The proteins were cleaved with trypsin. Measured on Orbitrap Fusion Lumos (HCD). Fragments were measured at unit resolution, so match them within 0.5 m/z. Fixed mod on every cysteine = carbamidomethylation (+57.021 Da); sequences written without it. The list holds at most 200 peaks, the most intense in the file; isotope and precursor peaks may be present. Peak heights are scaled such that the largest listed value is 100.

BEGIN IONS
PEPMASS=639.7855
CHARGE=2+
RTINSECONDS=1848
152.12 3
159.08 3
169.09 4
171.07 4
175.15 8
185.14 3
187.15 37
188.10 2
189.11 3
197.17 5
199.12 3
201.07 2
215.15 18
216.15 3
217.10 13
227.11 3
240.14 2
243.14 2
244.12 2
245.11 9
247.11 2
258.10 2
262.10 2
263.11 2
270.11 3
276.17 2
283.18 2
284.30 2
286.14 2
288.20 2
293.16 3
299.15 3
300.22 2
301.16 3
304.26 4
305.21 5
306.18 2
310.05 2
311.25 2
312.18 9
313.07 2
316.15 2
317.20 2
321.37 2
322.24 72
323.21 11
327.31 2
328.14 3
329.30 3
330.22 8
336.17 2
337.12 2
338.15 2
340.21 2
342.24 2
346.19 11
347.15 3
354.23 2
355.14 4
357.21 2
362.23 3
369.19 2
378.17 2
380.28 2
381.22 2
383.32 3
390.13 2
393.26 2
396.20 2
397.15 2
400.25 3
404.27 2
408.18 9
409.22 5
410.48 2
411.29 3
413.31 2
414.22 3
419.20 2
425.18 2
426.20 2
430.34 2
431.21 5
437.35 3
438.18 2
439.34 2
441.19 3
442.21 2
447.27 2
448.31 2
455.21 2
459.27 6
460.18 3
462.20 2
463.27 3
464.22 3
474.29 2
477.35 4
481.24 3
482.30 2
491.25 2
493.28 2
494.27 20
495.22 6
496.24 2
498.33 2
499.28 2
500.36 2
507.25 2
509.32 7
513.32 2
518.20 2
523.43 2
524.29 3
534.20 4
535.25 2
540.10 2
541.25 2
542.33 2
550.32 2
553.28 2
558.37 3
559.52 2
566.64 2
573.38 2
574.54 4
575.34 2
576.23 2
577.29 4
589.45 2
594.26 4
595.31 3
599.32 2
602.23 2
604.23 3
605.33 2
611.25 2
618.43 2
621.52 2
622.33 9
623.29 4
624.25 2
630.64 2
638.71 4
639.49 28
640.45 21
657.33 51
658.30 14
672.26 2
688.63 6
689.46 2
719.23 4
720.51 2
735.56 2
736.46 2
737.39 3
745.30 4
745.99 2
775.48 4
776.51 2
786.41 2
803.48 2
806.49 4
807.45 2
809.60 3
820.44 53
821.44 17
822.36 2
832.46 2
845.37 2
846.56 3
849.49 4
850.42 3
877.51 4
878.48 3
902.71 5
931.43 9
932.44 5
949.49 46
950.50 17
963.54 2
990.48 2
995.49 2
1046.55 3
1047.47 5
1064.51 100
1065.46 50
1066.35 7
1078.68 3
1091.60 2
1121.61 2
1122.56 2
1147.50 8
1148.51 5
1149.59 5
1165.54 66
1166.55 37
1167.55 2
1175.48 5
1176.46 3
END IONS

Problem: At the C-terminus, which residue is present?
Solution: R, that is, arginine.

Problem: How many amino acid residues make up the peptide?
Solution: 10 residues in total.

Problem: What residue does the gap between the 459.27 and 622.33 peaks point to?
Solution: A residue mass of 163.06, that of tyrosine (Y), matches the observed gap of 163.06.

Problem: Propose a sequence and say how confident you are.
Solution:
  ITDEYYGDFR (99%)

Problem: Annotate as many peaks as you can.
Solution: 175.15: y1+, 187.15: a2+, 197.17: b2-H2O+, 215.15: b2+, 304.26: y2-H2O+, 305.21: y2-NH3+, 312.18: b3-H2O+, 322.24: y2+, 330.22: b3+, 437.35: y3+, 441.19: b4-H2O+, 459.27: b4+, 494.27: y4+, 495.22: y4+ isotope, 622.33: b5+, 623.29: b5+ isotope, 657.33: y5+, 658.30: y5+ isotope, 820.44: y6+, 821.44: y6+ isotope, 931.43: y7-H2O+, 949.49: y7+, 950.50: y7+ isotope, 1047.47: y8-NH3+, 1064.51: y8+, 1065.46: y8+ isotope, 1147.50: y9-H2O+, 1165.54: y9+, 1166.55: y9+ isotope